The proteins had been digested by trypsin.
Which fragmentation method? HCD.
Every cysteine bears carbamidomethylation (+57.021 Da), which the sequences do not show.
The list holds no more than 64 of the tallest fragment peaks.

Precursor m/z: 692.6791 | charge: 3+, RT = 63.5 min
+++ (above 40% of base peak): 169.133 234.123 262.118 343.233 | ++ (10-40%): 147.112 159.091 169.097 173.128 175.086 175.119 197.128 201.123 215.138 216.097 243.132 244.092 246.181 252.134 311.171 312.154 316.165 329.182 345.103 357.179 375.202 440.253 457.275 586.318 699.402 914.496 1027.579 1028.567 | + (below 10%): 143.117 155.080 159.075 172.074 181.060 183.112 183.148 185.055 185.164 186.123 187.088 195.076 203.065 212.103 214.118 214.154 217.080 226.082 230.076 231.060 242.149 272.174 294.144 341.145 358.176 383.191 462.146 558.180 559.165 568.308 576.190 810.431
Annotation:
147.112: y1
169.133: int(PV-28)
173.128: int(LS-28)
183.112: int(LS-18)
185.055: int(SD-18)
186.123: int(NV-28)
197.128: int(PV)
201.123: int(LS)
203.065: int(SD)
212.103: int(NP)
214.118: int(NV)
214.154: int(QI-28)
215.138: int(IE-28)
216.097: int(SQ)
226.082: int(EN-18)
230.076: int(DN)
231.060: int(DD)
234.123: a2
242.149: int(QI)
243.132: int(IE)
244.092: int(EN)
246.181: y2
262.118: b2
311.171: int(NPV)
329.182: int(ISQ)
341.145: int(ENP)
343.233: y3
345.103: int(DDN)
357.179: int(IEN)
358.176: b3-17
375.202: b3
440.253: y4-17
457.275: y4
568.308: y5-18
586.318: y5
699.402: y6
810.431: y7-17
914.496: y8
1027.579: y9
Likeliest peptide: NFLSGSDDNVISQIENPVK
Confidence in the match: 99%
Not ruled out: none found
Mods: none | Molecular formula: C89H142N24O33 | Theoretical neutral mass: 2075.0171 Da | Precursor error: -0.8 ppm | Intensity explained: 77% | Cleavages seen: 10 of 18 | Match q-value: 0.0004 | Observed mass: 2075.015 Da | Order not fixed by the main ion series: N1-F2, S4-V10, S12-Q13